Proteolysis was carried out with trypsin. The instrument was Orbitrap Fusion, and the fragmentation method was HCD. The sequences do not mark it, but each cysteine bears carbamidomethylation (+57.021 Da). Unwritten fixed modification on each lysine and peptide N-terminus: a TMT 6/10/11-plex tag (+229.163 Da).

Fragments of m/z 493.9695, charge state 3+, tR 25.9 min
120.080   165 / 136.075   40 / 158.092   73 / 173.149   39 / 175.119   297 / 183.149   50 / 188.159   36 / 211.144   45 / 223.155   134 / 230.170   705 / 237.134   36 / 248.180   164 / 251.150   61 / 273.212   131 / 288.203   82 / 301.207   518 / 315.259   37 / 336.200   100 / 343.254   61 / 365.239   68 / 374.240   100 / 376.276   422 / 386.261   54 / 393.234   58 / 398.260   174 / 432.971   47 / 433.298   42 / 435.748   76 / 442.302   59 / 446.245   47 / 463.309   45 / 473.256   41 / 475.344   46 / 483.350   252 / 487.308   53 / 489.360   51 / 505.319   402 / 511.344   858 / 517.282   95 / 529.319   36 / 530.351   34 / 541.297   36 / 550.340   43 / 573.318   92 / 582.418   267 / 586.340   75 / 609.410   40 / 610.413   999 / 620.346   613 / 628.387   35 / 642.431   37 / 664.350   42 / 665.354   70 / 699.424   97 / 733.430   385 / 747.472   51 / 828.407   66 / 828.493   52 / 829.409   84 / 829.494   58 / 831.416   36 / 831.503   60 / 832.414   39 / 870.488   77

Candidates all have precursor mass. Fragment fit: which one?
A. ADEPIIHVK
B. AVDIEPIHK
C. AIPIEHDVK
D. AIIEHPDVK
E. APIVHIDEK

E

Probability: 0.99
Peak annotations: b4 = 610.41 | b3 = 511.34 | whole tag = 230.17 | y3 = 620.35 | b1 = 301.21 | y1 = 376.28 | y2 = 505.32 | y4 = 733.43 | a4 = 582.42 | a3 = 483.35 | b2 = 398.26 | int. HI-CO = 223.16 | a1 = 273.21 | b5^2 = 374.24 | y5 = 870.49 | y5^2 = 435.75 | int. HI = 251.15 | y2-H2O = 487.31 | b5 = 747.47 | int. PI-CO = 183.15 | int. PI = 211.14 | int. VH = 237.13